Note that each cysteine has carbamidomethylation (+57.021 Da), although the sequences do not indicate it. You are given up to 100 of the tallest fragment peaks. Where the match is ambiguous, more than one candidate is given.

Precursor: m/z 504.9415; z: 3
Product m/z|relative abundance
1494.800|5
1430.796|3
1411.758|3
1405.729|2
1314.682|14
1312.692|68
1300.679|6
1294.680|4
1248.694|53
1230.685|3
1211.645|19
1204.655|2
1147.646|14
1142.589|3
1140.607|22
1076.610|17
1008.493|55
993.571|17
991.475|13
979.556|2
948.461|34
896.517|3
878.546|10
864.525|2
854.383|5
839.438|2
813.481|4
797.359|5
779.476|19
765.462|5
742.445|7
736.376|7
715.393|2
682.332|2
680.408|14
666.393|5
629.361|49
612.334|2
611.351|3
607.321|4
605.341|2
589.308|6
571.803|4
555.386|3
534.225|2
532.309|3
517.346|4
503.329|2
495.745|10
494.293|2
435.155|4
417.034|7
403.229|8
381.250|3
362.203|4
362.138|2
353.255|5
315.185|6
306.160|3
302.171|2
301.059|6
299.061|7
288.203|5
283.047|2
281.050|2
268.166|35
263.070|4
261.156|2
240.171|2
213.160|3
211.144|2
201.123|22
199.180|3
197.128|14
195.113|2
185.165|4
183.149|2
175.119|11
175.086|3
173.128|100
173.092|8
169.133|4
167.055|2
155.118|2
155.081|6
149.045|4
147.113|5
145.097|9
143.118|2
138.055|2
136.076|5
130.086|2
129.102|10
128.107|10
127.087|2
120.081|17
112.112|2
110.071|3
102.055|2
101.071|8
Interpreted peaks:
| m/z | ion |
|---|---|
| 136.076 | Y immonium |
| 173.128 | a2 |
| 175.119 | y1 |
| 201.123 | b2 |
| 302.171 | b3 |
| 362.138 | internal M(ox)DV |
| 435.155 | internal TAM(ox)D |
| 517.346 | y4 |
| 680.408 | y5 |
| 779.476 | y6 |
| 878.546 | y7 |
| 993.571 | y8 |
| 1076.610 | y9-CH4SO |
| 1140.607 | y9 |
| 1147.646 | y10-CH4SO |
| 1211.645 | y10 |
| 1248.694 | y11-CH4SO |
| 1294.680 | y11-H2O |
| 1312.692 | y11 |
| 1411.758 | y12 |
Putative IDs:
* TVTAM(ox)DVVYSLK(me)R: 0.85
Formula: C66H113N17O21S
Explained intensity: 44%
Cleavages seen: 10 of 12
Neutral mass: 1511.803 Da
Order not fixed by the main ion series: S10-K12

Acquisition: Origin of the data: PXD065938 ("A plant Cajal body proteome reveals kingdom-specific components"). The sample was sourced from Nicotiana benthamiana. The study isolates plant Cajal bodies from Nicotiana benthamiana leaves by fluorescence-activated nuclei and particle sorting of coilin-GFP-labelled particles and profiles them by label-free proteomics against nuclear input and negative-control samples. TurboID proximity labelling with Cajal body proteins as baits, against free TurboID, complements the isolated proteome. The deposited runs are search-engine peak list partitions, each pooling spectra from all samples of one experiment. Sample details: material: leaf nuclear fractions and isolated Cajal bodies; extract: fluorescence-activated sorted nuclei and particles, crosslink reversed; method: label-free, Orbitrap Exploris 480, top20 HCD; pooled peak list. Cleaved with trypsin. Fragments with a clear isotope pattern were recalculated as singly charged ions.